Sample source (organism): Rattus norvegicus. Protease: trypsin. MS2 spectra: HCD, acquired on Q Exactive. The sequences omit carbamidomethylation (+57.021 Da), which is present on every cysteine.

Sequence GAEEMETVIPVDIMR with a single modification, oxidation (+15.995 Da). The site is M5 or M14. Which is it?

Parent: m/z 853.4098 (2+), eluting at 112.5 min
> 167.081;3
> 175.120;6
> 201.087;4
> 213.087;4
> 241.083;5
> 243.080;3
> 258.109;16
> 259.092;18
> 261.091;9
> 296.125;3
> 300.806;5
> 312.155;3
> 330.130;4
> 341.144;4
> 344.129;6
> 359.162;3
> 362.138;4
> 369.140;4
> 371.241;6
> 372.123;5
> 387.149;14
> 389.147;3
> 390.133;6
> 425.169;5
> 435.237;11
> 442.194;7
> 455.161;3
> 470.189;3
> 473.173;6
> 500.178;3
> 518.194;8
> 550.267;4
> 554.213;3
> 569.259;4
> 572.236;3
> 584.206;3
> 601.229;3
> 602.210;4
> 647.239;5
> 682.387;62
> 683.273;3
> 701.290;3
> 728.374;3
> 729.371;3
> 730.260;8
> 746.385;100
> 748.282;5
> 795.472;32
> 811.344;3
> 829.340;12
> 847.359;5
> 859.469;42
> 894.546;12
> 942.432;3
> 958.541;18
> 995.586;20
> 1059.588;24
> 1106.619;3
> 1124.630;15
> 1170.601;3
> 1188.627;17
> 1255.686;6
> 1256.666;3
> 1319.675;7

The site is M14, and the peptide is written GAEEMETVIPVDIM(+15.99)R. On the basis of y6 at 746.385, y7 at 859.469 and y9 at 1059.588, the site that fits is M14, not M5.

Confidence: 99%
Labelled peaks: 175.120 y1 | 435.237 y3 | 550.267 y4 | 746.385 y6 | 859.469 y7 | 958.541 y8 | 1059.588 y9 | 1188.627 y10 | 1319.675 y11 | 258.109 b3 | 387.149 b4 | 518.194 b5 | 647.239 b6 | 748.282 b7 | 847.359 b8 | 371.241 y3-64 | 682.387 y6-64 | 728.374 y6-18 | 729.371 y6-17 | 795.472 y7-64 | 894.546 y8-64 | 995.586 y9-64 | 1124.630 y10-64 | 1170.601 y10-18 | 369.140 b4-18 | 500.178 b5-18 | 730.260 b7-18 | 829.340 b8-18 | 942.432 b9-18 | 201.087 internal AE | 241.083 internal EE-18 | 243.080 internal EM-18 | 259.092 internal EE | 261.091 internal EM | 312.155 internal PVD | 330.130 internal AEE | 344.129 internal MET-18 | 362.138 internal MET | 372.123 internal EEM-18 | 390.133 internal EEM